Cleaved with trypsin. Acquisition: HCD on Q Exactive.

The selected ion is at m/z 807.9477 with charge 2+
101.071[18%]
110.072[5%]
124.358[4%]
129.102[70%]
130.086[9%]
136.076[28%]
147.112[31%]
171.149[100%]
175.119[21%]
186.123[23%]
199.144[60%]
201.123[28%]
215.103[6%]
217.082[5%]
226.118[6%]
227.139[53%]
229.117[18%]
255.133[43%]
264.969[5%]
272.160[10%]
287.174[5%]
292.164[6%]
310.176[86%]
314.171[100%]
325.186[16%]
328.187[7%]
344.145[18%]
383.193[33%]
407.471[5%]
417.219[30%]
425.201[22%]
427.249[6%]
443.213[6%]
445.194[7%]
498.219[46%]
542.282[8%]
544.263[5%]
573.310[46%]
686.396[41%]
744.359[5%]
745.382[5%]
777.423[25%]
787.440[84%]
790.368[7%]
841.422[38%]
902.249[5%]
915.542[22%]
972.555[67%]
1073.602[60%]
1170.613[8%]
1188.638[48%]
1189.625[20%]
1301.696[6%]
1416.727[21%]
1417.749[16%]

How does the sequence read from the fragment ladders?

Neutral mass 1613.881 Da (precursor m/z 807.9477, 2+).

y series, read from the C-terminus, starting from water plus a proton (19.018):
y1 175.119: +156.101 = R
y3 417.219: +242.100 = tentatively N + Q, order unknown
y ion 573.310: +156.091 = tentatively R, or G + V, order unknown
y ion 686.396: +113.086 = L/I
y ion 787.440: +101.044 = T
y ion 915.542: +128.102 = K
y ion 972.555: +57.013 = G
y ion 1073.602: +101.047 = T
y ion 1188.638: +115.036 = D
The gap from the last y ion to the whole peptide (MH+) is 426.25, which corresponds to residues not identified by this step

Reading the b ions from the N-terminus, with a proton (1.007) as the start:
b2 199.144: +198.137 = a gap consistent with V + V
b3 314.171: +115.027 = D
b4 427.249: +113.078 = L/I
b5 542.282: +115.033 = D

So far the sequence reads [gap 198.137]DLDTGKTL[gap 156.091][gap 242.100]R, with masses in place of the unread parts. L = Leu or Ile.

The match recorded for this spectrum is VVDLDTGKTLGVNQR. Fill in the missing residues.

VV accounts for the 198.137 gap (calc. 198.137).
GV accounts for the 156.091 gap (calc. 156.090).
NQ accounts for the 242.100 gap (calc. 242.102).
The peptide's calculated mass is 1613.874 Da.

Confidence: 0.99
Peak identities:
immonium Q 101.071
a2 171.149
y1 175.119
internal GK 186.123
b2 199.144
internal DL-CO 201.123
internal VD 215.103
internal DT 217.082
internal DL 229.117
internal TLG 272.160
internal TGK 287.174
b3 314.171
internal VDL 328.187
internal DLD 344.145
y3 417.219
b4 427.249
internal VDLD 443.213
internal DLDT 445.194
b5 542.282
y5 573.310
y6 686.396
y7 787.440
y8 915.542
y9 972.555
y10 1073.602
y11-H2O 1170.613
y11 1188.638
y12 1301.696
y13 1416.727